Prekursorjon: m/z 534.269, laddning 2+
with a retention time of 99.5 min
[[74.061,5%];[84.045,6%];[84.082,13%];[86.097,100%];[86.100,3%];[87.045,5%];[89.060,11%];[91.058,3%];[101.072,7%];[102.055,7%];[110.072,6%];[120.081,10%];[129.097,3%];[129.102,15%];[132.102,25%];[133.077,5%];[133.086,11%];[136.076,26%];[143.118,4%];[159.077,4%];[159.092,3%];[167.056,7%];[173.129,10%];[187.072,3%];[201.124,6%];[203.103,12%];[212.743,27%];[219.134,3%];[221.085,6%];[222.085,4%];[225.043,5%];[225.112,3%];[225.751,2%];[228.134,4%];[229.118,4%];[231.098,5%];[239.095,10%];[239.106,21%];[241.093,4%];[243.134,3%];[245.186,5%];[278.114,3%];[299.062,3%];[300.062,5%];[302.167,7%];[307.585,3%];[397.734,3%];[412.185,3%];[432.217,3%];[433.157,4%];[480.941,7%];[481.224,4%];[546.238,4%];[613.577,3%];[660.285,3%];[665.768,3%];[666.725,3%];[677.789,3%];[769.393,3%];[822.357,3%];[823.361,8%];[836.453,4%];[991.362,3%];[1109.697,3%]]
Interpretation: TESDINYLL
Match confidence: 0.99
Molecular formula: C47H74N10O18; Calculated mass: 1066.5183 Da; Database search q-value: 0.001; Source protein: Angiotensin-converting enzyme (ACE, P12821); Location: 447-455; Taxon: Homo sapiens; Residues whose order the peaks leave open: T1-E2, S3-D4
Peak identities:
132.102: y1 +L
245.186: y2 +L
231.098: b2 +TE
433.157: b4 +SD
546.238: b5 +I
660.285: b6 +N
74.061: a1
203.103: a2
84.045: imm E-H2O
86.097: imm L/I
102.055: imm E
136.076: imm Y

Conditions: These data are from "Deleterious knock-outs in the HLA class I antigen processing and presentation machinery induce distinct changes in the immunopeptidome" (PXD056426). The sample was sourced from Homo sapiens. HLA-I complexes immunoprecipitated with cross-linked W6/32 antibody from 10^8 cells, C18 desalting, iRT spike-in; Easy-nLC 1200 with 450 mm C18 column, 120 min gradient, Q Exactive HF-X, DDA Top20 and DIA. Experimental condition: strain: HAP1; material: cultured cells; extract: HLA class I immunopeptides (W6/32 immunoprecipitation). The samples were not digested with a protease. Peptides were fragmented with HCD.